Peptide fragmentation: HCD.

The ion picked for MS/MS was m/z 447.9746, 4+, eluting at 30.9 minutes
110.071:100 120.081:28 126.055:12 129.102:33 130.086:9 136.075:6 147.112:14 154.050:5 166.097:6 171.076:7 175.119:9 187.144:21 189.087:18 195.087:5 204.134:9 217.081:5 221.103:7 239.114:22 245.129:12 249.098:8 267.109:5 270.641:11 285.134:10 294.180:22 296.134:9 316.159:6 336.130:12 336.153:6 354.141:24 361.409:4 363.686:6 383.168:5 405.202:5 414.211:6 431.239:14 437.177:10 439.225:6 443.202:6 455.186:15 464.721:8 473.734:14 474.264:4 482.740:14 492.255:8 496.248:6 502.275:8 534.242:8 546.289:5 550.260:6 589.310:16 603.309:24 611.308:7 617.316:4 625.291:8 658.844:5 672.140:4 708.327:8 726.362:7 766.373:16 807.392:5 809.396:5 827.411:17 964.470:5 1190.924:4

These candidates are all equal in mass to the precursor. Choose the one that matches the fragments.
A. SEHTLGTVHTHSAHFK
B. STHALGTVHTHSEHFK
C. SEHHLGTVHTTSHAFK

Candidate A: SEHTLGTVHTHSAHFK. The counts of b and y ions that match are 16 for A, 4 for B and 8 for C.

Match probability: 99%
Labelled peaks: immonium H at 110.071, immonium F at 120.081, y1-H2O at 129.102, y1-NH3 at 130.086, y1 at 147.112, a2 at 189.087, b2 at 217.081, int(HT-H2O) at 221.103, int(HT) at 239.114, int(EH-H2O) at 249.098, int(EH) at 267.109, int(HF) at 285.134, y2 at 294.180, int(HSA) at 296.134, b3-H2O at 336.130, b3 at 354.141, y6++ at 363.686, y7-H2O++ at 405.202, y7++ at 414.211, y3 at 431.239, b4-H2O at 437.177, int(TVHT) at 439.225, int(SAHF) at 443.202, b4 at 455.186, y8-H2O++ at 473.734, y8++ at 482.740, y4 at 502.275, b5-H2O at 550.260, y5 at 589.310, y11++ at 611.308, b6 at 625.291, y12-H2O++ at 658.844, b7-H2O at 708.327, y6 at 726.362, b8-H2O at 807.392, y7-H2O at 809.396, y7 at 827.411, y8 at 964.470